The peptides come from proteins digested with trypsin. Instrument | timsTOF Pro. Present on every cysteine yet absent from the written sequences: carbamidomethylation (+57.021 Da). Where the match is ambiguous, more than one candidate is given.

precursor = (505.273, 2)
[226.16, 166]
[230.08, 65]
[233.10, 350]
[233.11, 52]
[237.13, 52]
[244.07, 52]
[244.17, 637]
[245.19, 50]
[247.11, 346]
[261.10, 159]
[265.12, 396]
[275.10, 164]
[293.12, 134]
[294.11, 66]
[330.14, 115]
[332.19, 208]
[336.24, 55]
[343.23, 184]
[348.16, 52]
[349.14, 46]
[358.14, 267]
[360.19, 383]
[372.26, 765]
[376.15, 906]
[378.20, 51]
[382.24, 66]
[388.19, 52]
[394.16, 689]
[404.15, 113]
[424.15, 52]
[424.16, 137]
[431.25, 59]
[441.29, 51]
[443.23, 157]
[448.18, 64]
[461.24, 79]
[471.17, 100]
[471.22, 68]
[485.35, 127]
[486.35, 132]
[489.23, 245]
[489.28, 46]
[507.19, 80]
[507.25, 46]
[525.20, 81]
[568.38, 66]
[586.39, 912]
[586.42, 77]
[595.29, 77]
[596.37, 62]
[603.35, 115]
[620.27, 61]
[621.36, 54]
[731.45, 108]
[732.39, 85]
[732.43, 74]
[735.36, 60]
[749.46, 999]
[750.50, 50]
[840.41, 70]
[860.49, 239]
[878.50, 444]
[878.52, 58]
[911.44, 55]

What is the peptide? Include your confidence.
{"MEYTLKPK": "near certain"}

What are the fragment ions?
mz,ion
749.46,y6
586.39,y5
376.15,int(EYT-H2O)
372.26,y3
394.16,int(EYT)
244.17,y2
878.50,y7
265.12,int(YT)
360.19,int(YTL-H2O)
233.10,a2
247.11,int(YT-H2O)
860.49,y7-H2O
343.23,int(TLK)
261.10,b2
485.35,y4
731.45,y6-H2O
525.20,b4
507.19,b4-H2O
732.43,y6-NH3
568.38,y5-H2O
620.27,b5-H2O
424.15,b3
378.20,int(YTL)
507.25,int(EYTL)

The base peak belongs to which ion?
The ion y6 gives the peak at m/z 749.46; it corresponds to the last 6 residues (YTLKPK), charge 1+.

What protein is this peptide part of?
Beta-2-glycoprotein 1 (LOC110485976, A0A060YRH9, Oncorhynchus mykiss), residues 334 to 341 (other genes whose proteins hold it: 4).